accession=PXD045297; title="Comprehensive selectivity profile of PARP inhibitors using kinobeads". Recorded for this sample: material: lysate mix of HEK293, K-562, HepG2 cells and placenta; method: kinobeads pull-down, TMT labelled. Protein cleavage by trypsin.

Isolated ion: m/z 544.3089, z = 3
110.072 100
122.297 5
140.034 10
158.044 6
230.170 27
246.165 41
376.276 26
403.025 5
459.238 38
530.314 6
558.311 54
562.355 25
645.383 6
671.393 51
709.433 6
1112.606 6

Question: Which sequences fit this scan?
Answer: [TMT6plex]-NDVLHNFWK[TMT6plex] [99%]

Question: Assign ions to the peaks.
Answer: imm H = 110.072; tag ion = 230.170; y1+ = 376.276; b2+ = 459.238; a3+ = 530.314; b3+ = 558.311; y2+ = 562.355; b4+ = 671.393; y3+ = 709.433

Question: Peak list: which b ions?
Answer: b2, b3 and b4.

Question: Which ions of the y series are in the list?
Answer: y1, y2 and y3.